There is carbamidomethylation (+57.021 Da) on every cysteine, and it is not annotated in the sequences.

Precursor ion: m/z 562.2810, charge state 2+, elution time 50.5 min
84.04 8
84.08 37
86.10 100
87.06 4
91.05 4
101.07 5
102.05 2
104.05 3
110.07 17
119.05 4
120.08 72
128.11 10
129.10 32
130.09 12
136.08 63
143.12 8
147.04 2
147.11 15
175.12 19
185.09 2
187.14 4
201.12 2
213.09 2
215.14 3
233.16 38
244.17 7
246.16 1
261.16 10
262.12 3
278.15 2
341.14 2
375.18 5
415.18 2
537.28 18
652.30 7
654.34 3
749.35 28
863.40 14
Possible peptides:
  LFNPDQYAR, probability 99%
Mods: none | Formula: C51H74N14O15 | Intensity explained: 70% | Cleavages seen: 6 of 8 | Measured neutral mass: 1122.547 Da | Order not fixed by the main ion series: L1-F2, Q6-Y7
Explained peaks:
84.04 8 immonium Q-NH3
84.08 37 unknown
86.10 100 immonium L/I
87.06 4 immonium N
91.05 4 unknown
101.07 5 immonium Q
102.05 2 unknown
104.05 3 unknown
110.07 17 unknown
119.05 4 unknown
120.08 72 immonium F
128.11 10 unknown
129.10 32 unknown
130.09 12 unknown
136.08 63 immonium Y
143.12 8 unknown
147.04 2 unknown
147.11 15 unknown
175.12 19 y1
185.09 2 internal PD-CO
187.14 4 unknown
201.12 2 unknown
213.09 2 internal PD
215.14 3 unknown
233.16 38 a2
244.17 7 unknown
246.16 1 y2
261.16 10 b2
262.12 3 internal FN
278.15 2 unknown
341.14 2 internal PDQ
375.18 5 y6 2+
415.18 2 unknown
537.28 18 y4
652.30 7 y5
654.34 3 unknown
749.35 28 y6
863.40 14 y7

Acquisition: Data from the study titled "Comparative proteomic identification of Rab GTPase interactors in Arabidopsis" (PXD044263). The biological source of the sample is Arabidopsis thaliana. Recorded for this sample: strain: Col-0; material: roots; treatment: naphthyl acetic acid; dose: 5 µM; time: 3 days after treatment (17 days growth); medium: 0.3x Murashige and Skoog, 1% sucrose, liquid; extract: anti-GFP co-immunoprecipitation of crosslinked microsomes. Peptides were produced with trypsin as the protease. The mass spectrometer used for acquisition was Q Exactive.